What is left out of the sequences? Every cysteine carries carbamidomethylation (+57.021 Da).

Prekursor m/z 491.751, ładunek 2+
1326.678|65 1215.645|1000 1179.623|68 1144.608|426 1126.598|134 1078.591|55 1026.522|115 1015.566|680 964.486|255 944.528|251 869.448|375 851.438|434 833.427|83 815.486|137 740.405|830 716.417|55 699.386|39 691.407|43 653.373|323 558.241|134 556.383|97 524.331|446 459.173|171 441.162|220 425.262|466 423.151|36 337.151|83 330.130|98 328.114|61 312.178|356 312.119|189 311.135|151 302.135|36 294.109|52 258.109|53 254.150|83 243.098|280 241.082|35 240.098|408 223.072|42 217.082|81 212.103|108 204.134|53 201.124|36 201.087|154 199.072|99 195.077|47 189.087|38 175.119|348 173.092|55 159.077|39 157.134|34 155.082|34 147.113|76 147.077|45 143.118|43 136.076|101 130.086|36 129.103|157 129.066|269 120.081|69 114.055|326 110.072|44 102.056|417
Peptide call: [+42.0106]-AESEVLHR
How sure: 99%
Modifications: acetylation on the N-terminus; Matched intensity: 49%; Bonds covered: 7 of 7; Taxon: Mus musculus; Residues whose order the peaks leave open: none
Ions assigned:
102.056,imm(E)
110.072,imm(H)
114.055,b(1)+
175.119,y(1)+
189.087,int(ES-CO)
199.072,int(ES-H2O)
217.082,int(ES)
243.098,b(2)+
302.135,a(3)+
312.119,b(3)-H2O+
312.178,y(2)+
330.130,b(3)+
425.262,y(3)+
441.162,b(4)-H2O+
459.173,b(4)+
524.331,y(4)+
558.241,b(5)+
653.373,y(5)+
740.405,y(6)+
851.438,y(7)-H2O+
869.448,y(7)+

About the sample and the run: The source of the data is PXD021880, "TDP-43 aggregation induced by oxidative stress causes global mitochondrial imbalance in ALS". The origin of the sample is Mus musculus. Enzyme used for proteolysis: trypsin. Source instrument: Q Exactive HF. Multiply charged fragments may be listed at their singly charged m/z, since the data were charge-deconvoluted.